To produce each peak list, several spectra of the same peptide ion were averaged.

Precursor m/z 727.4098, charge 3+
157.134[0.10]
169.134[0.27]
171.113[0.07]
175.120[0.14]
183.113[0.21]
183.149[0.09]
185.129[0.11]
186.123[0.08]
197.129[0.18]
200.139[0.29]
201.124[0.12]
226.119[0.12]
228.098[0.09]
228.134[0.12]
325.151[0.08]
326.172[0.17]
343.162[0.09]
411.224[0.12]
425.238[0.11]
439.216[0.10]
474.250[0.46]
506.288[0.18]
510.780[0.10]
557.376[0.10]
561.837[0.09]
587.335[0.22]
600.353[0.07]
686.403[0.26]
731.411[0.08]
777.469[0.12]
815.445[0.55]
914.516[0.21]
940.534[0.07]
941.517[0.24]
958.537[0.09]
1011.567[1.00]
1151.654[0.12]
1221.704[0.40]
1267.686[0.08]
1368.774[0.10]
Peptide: QVDILGK[Carboxymethyl]FPLPVEVIPMAR, 99%
Mods: carboxymethylation on K7; Formula: C101H166N24O27S; Monoisotopic mass: 2179.2075 Da; Explained intensity: 74%; Backbone bonds with an ion: 11 of 18; Source protein: Ribose-5-phosphate isomerase A (rpiA, P0A7Z0); Protein's organism: Escherichia coli
Peak annotations:
m/z 175.120: y1
m/z 474.250: y4
m/z 587.335: y5
m/z 686.403: y6
m/z 815.445: y7
m/z 914.516: y8
m/z 1011.567: y9
m/z 506.288: y9 2+
m/z 1221.704: y11
m/z 1368.774: y12
m/z 228.134: b2
m/z 343.162: b3
m/z 325.151: b3-H2O
m/z 439.216: b4-NH3
m/z 941.517: b8-H2O
m/z 1151.654: b10-H2O
m/z 200.139: a2
m/z 169.134: PV-CO internal
m/z 171.113: LG internal
m/z 197.129: PV internal
m/z 326.172: PVE internal
m/z 425.238: PVEV internal

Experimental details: Sample origin: Escherichia coli. Fragmented by HCD.